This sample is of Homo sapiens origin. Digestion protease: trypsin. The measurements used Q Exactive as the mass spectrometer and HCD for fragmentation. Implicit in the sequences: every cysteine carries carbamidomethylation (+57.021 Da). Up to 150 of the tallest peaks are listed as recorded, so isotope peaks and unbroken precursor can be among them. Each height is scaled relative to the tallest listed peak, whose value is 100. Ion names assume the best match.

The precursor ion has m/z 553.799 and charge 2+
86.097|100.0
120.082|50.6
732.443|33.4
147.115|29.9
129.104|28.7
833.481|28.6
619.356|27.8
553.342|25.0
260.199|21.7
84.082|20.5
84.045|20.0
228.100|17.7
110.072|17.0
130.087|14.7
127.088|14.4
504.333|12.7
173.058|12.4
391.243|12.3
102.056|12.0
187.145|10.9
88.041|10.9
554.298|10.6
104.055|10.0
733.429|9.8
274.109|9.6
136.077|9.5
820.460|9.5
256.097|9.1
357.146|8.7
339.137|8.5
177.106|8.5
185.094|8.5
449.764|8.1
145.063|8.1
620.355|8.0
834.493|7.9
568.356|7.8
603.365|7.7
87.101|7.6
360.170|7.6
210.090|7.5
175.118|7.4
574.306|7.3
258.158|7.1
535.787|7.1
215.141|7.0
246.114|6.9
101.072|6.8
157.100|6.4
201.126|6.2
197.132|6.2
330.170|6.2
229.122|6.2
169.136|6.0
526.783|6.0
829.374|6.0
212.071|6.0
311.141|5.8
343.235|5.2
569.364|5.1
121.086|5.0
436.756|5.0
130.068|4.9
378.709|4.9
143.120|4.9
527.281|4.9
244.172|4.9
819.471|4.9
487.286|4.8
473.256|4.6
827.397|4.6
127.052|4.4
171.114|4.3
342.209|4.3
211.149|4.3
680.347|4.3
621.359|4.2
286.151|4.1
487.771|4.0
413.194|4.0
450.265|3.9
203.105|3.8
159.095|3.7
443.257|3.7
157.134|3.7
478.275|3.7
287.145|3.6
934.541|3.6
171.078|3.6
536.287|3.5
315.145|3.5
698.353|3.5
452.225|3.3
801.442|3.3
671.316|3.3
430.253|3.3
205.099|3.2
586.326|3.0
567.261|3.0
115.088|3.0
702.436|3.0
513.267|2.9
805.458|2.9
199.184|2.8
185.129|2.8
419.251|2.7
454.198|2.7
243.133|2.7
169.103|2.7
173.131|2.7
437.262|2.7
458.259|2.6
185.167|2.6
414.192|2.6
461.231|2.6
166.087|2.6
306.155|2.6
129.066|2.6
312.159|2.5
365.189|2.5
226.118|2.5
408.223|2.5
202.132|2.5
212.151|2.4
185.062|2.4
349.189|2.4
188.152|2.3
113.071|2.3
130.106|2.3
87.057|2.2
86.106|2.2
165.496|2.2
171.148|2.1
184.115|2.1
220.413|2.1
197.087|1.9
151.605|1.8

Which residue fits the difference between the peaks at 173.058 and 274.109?
Gap: 101.051 | Match: threonine (T) | Residue mass: 101.048

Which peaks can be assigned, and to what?
147.115 y1 +K; 260.199 y2 +L; 391.243 y3 +M; 504.333 y4 +I; 619.356 y5 +D; 732.443 y6 +L; 833.481 y7 +T; 934.541 y8 +T; 173.058 b2 +DG; 274.109 b3 +T; 129.104 y1-18; 130.087 y1-17; 487.771 y9-17^2; 256.097 b3-18; 357.146 b4-18; 88.041 a1; 145.063 a2; 246.114 a3; 312.159 internal TLD-18; 330.170 internal TLD; 342.209 internal LDI; 443.257 internal TLDI; 84.082 immonium K-17; 86.097 immonium L/I; 104.055 immonium M; 87.101 immonium L/I M+1; 130.106 y1-18 M+1; 620.355 y5 M+1; 621.359 y5 M+2

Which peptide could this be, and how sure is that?
DGTTLDIMLK
Posterior probability: 99%
Lower-ranked matches: nothing close